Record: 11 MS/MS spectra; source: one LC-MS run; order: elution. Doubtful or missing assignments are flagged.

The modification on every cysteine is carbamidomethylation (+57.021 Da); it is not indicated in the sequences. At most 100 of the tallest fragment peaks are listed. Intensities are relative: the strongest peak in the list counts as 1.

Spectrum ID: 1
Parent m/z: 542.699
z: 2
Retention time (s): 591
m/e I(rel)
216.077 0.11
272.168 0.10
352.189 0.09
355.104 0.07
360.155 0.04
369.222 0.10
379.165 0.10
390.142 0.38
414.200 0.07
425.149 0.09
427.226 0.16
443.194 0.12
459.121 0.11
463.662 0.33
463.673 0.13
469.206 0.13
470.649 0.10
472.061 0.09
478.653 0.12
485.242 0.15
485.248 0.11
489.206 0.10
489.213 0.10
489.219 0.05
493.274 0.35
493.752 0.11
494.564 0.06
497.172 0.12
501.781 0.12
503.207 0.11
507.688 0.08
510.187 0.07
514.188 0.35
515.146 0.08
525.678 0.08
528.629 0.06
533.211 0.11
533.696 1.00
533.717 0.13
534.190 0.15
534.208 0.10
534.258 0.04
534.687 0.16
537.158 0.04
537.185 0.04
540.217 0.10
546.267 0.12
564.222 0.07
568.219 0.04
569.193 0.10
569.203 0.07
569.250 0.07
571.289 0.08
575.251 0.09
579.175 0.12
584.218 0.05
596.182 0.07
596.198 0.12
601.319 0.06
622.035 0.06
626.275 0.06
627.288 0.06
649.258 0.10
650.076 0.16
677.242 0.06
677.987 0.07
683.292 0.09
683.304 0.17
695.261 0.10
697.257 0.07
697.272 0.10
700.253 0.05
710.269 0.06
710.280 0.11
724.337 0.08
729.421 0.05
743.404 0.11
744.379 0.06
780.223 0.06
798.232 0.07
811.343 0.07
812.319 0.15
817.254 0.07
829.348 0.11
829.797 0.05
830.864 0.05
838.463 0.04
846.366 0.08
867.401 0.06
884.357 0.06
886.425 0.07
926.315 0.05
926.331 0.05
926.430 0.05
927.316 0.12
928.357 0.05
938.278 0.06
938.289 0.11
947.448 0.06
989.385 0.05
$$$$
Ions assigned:
390.142	y2
489.213	y3
626.275	y4
683.292	y5
926.315	y6
463.662	y6++
514.188	y7++
459.121	b4
596.182	b5
695.261	b6
938.289	b7
677.242	b6-H2O
533.696	prec-H2O++
534.190	prec-NH3++
537.185	int Y(ph)GHV
534.687	prec-NH3++ M+1
Plausible peptides:
- GTY(ph)GHVY(ph)K (0.99)
Residues the ladder does not order: none

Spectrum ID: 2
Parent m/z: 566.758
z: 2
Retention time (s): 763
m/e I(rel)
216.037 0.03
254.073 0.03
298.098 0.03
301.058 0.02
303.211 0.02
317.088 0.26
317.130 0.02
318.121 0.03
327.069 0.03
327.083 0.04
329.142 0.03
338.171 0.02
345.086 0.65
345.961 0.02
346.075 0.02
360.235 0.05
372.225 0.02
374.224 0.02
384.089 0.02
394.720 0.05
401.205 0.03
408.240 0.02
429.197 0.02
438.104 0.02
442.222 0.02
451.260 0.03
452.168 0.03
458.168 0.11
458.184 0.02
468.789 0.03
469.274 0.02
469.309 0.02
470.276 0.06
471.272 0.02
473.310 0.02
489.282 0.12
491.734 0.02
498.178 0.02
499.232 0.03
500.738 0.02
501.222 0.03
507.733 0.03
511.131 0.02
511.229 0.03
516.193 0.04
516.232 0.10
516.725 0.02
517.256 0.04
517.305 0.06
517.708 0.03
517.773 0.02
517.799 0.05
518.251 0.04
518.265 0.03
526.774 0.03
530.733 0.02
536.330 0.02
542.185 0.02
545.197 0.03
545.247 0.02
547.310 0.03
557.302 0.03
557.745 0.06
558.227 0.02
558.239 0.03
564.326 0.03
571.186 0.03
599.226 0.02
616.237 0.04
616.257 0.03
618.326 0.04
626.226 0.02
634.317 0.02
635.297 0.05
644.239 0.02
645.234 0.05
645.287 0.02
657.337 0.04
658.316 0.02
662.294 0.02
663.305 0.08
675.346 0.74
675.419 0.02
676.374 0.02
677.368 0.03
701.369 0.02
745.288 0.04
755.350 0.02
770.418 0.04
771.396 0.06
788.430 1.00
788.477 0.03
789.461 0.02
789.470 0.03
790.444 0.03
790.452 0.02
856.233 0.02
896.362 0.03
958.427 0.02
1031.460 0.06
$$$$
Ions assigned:
303.211	y2
360.235	y3
489.282	y4
618.326	y5
675.346	y6
338.171	y6++
788.430	y7
394.720	y7++
1031.460	y8
516.232	y8++
345.086	b2
458.168	b3
644.239	b5
471.272	y4-H2O
657.337	y6-H2O
658.316	y6-NH3
770.418	y7-H2O
771.396	y7-NH3
327.069	b2-H2O
626.226	b5-H2O
317.088	a2
616.237	a5
517.773	prec-H3PO4++
557.745	prec-H2O++
558.239	prec-NH3++
429.197	int LGEE
Plausible peptides:
- TY(ph)LGEEGKR (0.99)
Residues the ladder does not order: K8-R9

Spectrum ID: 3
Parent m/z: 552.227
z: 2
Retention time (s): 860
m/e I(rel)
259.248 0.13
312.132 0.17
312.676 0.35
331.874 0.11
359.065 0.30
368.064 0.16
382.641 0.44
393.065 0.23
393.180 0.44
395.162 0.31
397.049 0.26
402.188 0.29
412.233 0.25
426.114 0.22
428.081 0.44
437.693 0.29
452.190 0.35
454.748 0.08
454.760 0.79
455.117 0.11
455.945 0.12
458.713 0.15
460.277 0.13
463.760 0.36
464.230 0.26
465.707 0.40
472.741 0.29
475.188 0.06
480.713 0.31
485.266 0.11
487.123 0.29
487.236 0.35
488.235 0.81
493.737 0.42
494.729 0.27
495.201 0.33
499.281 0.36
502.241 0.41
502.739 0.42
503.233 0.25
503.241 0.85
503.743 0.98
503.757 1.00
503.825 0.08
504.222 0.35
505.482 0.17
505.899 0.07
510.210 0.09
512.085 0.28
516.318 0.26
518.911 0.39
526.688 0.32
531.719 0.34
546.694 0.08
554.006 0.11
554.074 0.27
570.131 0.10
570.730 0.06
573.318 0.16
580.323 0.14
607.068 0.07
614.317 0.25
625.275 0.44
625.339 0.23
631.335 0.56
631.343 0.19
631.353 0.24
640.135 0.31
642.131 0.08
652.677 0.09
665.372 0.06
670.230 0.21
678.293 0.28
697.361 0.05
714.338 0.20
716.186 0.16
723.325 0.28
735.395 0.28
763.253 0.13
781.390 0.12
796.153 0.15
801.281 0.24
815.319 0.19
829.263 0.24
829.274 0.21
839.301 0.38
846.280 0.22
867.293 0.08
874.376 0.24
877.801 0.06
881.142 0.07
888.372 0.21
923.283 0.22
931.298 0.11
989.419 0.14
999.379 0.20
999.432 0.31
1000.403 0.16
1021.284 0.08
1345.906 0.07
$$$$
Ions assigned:
516.318	y4
631.343	y5
874.376	y6
437.693	y6++
495.201	y7++
716.186	b5
829.274	b6
499.281	y4-NH3
614.317	y5-NH3
570.131	b4-H2O
801.281	a6
503.233	prec-H3PO4++
Plausible peptides:
- NDY(ph)DQLQK (0.90)
Residues the ladder does not order: Q7-K8

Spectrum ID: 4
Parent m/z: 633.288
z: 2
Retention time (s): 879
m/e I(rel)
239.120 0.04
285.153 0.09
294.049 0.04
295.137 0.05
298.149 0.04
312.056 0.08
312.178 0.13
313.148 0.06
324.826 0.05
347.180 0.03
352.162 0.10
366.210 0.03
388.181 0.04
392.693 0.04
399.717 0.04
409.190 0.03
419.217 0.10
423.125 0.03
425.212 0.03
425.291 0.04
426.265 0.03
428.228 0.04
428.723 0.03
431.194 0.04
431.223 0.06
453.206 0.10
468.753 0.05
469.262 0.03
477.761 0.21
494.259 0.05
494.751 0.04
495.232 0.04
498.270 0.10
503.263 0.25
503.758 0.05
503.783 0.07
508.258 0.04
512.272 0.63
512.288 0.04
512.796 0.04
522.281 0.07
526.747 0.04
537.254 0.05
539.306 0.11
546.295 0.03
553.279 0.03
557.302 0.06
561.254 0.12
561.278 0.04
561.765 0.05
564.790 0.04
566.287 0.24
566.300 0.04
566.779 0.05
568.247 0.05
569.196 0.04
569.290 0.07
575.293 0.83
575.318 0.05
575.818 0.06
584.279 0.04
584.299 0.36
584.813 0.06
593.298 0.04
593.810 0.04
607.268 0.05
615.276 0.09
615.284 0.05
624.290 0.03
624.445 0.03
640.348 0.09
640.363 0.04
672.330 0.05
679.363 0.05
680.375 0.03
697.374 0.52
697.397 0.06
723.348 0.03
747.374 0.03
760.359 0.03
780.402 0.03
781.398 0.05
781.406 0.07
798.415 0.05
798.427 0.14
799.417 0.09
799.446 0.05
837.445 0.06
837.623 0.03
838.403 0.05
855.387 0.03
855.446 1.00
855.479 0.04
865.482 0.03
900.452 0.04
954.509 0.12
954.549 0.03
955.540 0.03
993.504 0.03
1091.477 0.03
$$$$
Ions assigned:
312.178	y2
539.306	y4
640.348	y5
697.374	y6
798.427	y7
399.717	y7++
855.446	y8
428.228	y8++
954.509	y9
477.761	y9++
561.254	y10++
312.056	b3
569.196	b6
522.281	y4-NH3
679.363	y6-H2O
780.402	y7-H2O
781.398	y7-NH3
837.445	y8-H2O
838.403	y8-NH3
419.217	y8-H2O++
468.753	y9-H2O++
512.272	y10-H3PO4++
294.049	b3-H2O
313.148	b4-H3PO4
584.299	prec-H3PO4++
624.290	prec-H2O++
Plausible peptides:
- GSS(ph)VGTGTNLHR (0.98)
Residues the ladder does not order: G1-S2, N9-L10, H11-R12

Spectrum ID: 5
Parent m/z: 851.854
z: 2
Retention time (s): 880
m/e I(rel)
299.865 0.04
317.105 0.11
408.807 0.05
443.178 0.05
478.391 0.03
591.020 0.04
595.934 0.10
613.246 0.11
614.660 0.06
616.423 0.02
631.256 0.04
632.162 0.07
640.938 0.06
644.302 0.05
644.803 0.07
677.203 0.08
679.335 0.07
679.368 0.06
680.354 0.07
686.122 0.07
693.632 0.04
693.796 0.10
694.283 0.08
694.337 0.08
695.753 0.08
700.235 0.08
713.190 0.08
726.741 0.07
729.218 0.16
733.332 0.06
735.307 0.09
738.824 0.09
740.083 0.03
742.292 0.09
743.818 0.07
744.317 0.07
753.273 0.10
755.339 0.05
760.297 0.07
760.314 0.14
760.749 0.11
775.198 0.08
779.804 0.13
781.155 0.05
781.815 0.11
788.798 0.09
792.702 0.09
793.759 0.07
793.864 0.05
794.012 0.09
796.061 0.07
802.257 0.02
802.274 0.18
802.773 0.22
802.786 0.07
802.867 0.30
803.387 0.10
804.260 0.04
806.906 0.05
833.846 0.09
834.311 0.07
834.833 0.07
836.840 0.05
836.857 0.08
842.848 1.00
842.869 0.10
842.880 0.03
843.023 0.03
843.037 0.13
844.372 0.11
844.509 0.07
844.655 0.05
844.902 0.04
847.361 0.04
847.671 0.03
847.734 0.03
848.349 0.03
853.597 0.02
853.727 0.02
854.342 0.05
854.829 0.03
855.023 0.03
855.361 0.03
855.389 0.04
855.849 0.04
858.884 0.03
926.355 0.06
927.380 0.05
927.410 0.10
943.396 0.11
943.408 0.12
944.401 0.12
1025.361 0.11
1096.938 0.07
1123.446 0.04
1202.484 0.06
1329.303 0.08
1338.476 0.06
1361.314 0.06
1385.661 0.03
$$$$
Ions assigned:
943.408	y8
743.818	y13++
631.256	b6
760.297	b7
644.302	y12-H3PO4++
735.307	y13-NH3++
613.246	b6-H2O
742.292	b7-H2O
802.867	prec-H3PO4++
842.848	prec-H2O++
443.178	int PSEE
644.803	y12-H3PO4++ M+1
744.317	y13++ M+1
Plausible peptides:
- ESTPSEEPS(ph)PPHNSK (0.55)
- ESTPSEEPSPPHNS(ph)K (0.35)

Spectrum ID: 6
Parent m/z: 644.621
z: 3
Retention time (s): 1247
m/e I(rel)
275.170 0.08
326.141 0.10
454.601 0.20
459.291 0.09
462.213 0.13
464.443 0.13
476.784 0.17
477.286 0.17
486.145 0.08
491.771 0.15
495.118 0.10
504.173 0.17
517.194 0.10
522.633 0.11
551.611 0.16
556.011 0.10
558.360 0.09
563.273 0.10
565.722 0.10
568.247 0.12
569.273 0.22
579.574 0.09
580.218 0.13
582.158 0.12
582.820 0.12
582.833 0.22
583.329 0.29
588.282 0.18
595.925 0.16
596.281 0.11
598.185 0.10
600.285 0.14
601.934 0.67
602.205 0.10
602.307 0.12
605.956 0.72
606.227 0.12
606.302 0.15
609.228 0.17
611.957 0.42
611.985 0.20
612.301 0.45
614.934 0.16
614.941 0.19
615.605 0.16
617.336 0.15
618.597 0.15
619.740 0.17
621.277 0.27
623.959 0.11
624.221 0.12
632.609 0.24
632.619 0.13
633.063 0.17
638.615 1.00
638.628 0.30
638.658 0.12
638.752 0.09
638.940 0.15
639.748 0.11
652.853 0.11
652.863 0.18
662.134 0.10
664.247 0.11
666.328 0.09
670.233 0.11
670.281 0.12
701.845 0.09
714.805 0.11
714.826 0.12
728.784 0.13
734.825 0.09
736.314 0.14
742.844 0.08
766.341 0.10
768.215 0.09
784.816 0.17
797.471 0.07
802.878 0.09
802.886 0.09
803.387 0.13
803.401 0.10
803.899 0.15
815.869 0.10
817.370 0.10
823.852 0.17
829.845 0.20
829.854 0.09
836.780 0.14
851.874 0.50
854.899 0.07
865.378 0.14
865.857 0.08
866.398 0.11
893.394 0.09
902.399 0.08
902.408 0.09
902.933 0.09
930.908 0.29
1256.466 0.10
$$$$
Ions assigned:
275.170	y3
459.291	y5
558.360	y6
476.784	y9++
582.833	y11++
666.328	y12++
701.845	y13++
851.874	y15++
568.247	y15+++
902.399	y16++
601.934	y16+++
930.908	y17++
768.215	b7
617.336	y12-H3PO4++
652.853	y13-H3PO4++
802.886	y15-H3PO4++
893.394	y16-H2O++
670.233	b7-H3PO4
638.752	b12-H3PO4++
784.816	b14-H2O++
815.869	b16-H3PO4++
611.957	prec-H3PO4+++
638.615	prec-H2O+++
638.940	prec-NH3+++
477.286	y9++ M+1
803.387	y15-H3PO4++ M+1
Plausible peptides:
- AGTGY(ph)AS(ph)PDRTHVLAAGK (0.98)
Residues the ladder does not order: G4-Y5, P8-D9, R10-H12, L14-A15, A16-K18

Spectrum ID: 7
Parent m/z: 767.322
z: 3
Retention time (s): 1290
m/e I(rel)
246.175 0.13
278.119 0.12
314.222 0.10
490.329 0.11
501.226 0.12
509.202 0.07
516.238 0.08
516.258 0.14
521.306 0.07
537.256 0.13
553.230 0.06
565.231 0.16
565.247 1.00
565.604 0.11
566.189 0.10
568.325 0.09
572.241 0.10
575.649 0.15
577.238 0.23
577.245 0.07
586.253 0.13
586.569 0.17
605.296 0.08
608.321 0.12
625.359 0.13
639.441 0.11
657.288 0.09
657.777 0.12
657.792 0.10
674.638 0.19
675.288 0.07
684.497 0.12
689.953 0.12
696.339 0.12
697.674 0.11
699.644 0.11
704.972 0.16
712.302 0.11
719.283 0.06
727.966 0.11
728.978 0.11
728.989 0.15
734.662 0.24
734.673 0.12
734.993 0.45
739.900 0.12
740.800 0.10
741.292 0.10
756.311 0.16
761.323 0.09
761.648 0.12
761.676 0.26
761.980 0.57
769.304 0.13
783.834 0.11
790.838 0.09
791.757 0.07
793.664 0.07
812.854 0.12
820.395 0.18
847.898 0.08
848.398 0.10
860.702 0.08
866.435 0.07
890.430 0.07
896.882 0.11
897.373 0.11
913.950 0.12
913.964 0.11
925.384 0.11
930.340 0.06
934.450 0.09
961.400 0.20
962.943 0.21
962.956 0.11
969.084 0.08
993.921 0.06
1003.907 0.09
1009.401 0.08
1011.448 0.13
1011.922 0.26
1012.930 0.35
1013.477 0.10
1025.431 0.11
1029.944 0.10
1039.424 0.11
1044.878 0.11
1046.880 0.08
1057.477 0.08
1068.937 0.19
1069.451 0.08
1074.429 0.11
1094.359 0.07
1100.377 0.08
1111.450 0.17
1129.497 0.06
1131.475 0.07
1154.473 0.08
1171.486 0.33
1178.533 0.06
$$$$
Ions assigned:
608.321	y6
1129.497	y10
565.247	y10++
657.288	y12++
896.882	y16++
961.400	y17++
1011.922	y18++
1068.937	y19++
565.231	b5
820.395	b7
1171.486	b10
586.253	b10++
848.398	y8-NH3
934.450	y9-H3PO4
1111.450	y10-H2O
516.258	y10-H3PO4++
847.898	y16-H3PO4++
962.943	y18-H3PO4++
1154.473	b10-NH3
537.256	b10-H3PO4++
577.238	b10-H2O++
734.662	prec-H3PO4+++
761.323	prec-H2O+++
761.648	prec-NH3+++
657.792	y12++ M+1
734.993	prec-H3PO4+++ M+1
Plausible peptides:
- YNTEGRVS(ph)PSPS(ph)QESLSSSK (0.75)
- YNTEGRVS(ph)PSPSQES(ph)LSSSK (0.15)

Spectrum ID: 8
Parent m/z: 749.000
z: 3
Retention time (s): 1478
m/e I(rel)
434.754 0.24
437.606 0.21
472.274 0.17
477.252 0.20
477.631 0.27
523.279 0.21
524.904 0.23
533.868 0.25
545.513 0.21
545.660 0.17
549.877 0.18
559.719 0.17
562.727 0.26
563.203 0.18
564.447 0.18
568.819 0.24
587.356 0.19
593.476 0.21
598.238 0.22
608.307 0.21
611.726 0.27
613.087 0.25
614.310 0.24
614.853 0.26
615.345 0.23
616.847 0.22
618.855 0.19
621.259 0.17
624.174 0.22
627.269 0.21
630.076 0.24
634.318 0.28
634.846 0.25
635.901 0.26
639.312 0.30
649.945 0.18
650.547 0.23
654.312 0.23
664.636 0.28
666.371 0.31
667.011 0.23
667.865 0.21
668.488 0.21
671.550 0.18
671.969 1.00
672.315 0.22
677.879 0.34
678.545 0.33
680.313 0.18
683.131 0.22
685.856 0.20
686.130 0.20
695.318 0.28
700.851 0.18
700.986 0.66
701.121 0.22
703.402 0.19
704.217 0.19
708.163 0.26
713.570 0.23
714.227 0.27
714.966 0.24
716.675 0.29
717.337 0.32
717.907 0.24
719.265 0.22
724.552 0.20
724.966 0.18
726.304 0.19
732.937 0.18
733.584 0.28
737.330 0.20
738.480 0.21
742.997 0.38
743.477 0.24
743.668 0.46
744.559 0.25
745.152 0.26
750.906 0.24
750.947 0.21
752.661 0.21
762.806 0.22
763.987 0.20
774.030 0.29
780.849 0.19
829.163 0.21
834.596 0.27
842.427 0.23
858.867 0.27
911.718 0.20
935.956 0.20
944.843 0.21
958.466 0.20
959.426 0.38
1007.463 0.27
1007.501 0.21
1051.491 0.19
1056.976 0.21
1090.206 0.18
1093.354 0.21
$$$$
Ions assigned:
472.274	y4
726.304	y6
611.726	y11++
858.867	y15++
1007.463	y18++
671.969	y18+++
700.986	y19+++
621.259	y5-H2O
562.727	y11-H3PO4++
958.466	y18-H3PO4++
742.997	prec-H2O+++
Plausible peptides:
- GSSPSIRPIQGSQGS(ph)SS(ph)PVEK (0.35)
- GSSPSIRPIQGS(ph)QGSSS(ph)PVEK (0.20)
- GSSPSIRPIQGSQGS(ph)S(ph)SPVEK (0.10)
- GSSPSIRPIQGSQGSS(ph)S(ph)PVEK (0.10)

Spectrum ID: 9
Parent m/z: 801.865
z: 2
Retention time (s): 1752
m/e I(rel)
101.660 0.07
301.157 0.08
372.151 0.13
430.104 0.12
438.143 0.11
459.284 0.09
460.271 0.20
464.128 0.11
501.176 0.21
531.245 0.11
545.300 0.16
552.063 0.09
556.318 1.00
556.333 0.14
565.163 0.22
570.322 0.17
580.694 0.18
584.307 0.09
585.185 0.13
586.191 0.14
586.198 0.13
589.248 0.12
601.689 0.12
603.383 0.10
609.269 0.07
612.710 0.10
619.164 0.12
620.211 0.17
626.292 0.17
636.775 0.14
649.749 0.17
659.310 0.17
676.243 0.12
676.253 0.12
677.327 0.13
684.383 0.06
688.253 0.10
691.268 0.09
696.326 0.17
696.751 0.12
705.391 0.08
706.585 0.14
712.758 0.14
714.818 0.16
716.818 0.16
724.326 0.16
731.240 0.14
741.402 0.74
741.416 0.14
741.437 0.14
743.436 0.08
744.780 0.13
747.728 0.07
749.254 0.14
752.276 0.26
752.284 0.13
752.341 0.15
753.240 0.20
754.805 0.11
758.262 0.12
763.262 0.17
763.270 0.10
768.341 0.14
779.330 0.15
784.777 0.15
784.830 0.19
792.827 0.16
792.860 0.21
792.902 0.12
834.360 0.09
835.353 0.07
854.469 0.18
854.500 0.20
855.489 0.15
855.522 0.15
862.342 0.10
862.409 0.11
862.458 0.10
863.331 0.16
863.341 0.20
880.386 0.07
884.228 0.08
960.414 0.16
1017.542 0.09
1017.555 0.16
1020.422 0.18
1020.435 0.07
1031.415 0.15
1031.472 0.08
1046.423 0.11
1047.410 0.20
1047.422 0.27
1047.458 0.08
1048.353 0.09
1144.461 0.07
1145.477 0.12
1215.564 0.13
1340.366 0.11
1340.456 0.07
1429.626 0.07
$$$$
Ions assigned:
556.318	y5
684.383	y6
741.402	y7
854.469	y8
1017.542	y9
659.310	y11++
752.341	y13++
586.191	b5
749.254	b6
862.342	b7
1047.422	b9
1144.461	b10
1429.626	y12-NH3
714.818	y12-H2O++
731.240	b6-H2O
792.860	prec-H2O++
430.104	int GEY(ph)
Plausible peptides:
- VGEY(ph)GYLGQPNAVR (0.85)
Residues the ladder does not order: G2-E3, Y4-G5, N11-R14

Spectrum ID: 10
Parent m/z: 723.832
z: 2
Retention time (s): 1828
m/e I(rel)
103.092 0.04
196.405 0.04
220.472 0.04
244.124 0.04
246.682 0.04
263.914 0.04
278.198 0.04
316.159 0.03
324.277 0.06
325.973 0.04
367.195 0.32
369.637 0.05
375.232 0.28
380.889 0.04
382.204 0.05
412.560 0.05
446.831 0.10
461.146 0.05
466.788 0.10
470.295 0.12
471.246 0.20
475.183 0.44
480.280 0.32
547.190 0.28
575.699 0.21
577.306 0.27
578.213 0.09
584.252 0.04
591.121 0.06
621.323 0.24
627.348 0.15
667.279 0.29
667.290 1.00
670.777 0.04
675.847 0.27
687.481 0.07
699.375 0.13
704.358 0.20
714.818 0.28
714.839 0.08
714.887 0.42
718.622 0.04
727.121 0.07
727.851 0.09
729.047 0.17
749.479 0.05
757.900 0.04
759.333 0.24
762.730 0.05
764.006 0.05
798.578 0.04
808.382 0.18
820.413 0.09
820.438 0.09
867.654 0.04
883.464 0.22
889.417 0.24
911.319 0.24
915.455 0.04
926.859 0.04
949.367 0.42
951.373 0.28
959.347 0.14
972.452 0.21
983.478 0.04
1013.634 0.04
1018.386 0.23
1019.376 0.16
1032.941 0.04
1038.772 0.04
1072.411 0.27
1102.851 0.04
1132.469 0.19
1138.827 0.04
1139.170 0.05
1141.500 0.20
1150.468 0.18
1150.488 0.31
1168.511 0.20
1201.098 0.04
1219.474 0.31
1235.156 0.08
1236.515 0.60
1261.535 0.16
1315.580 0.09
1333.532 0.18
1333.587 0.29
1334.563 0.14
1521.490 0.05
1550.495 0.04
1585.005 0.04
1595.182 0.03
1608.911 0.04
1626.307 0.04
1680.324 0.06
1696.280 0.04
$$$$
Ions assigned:
375.232	y3
949.367	y7
475.183	y7++
1236.515	y10
1333.587	y11
667.290	y11++
1072.411	b9
1132.469	y9-NH3
1219.474	y10-NH3
1315.580	y11-H2O
367.195	b4-H2O
480.280	b5-H2O
714.818	prec-H2O++
Plausible peptides:
- LPSSIEY(ph)SDLSR (0.85)
Residues the ladder does not order: S3-I5, E6-D9, L10-R12

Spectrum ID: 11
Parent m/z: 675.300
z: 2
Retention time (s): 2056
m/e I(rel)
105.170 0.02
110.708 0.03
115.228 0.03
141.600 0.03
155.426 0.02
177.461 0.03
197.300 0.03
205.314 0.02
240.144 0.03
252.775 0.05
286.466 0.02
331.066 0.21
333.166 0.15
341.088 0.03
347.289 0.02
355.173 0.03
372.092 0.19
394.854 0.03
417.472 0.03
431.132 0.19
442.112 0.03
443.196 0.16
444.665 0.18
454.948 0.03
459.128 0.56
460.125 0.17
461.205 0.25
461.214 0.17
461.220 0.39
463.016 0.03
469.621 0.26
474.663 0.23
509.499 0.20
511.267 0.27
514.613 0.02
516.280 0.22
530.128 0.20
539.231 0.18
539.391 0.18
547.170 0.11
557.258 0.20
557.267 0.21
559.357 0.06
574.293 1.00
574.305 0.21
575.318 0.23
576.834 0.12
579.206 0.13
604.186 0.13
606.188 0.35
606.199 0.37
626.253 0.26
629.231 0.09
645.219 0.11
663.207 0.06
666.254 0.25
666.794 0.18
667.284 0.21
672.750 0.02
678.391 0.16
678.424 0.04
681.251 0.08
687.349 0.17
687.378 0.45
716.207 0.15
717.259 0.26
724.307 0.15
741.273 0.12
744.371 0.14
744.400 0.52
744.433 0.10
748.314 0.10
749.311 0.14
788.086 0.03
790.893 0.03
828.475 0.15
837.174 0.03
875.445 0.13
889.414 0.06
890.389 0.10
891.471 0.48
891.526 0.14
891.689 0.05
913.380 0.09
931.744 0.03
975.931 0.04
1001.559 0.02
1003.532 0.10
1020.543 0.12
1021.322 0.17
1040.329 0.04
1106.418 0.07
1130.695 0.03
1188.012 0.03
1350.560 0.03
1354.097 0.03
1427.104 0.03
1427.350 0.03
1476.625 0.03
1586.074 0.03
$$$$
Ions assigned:
461.214	y4
574.293	y5
687.378	y6
744.400	y7
891.471	y8
331.066	b2
459.128	b3
606.199	b4
663.207	b5
443.196	y4-H2O
557.267	y5-NH3
645.219	b5-H2O
431.132	a3
666.794	prec-NH3++
Plausible peptides:
- SY(ph)QFGIIGNDR (0.95)
Residues the ladder does not order: S1-Y2, G8-R11

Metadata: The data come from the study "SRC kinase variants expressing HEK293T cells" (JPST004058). Sample source (organism): Homo sapiens. The sample: strain: HEK293T; material: cell lysate; extract: TiO2 phosphopeptide enrichment. The peptides result from digestion with trypsin.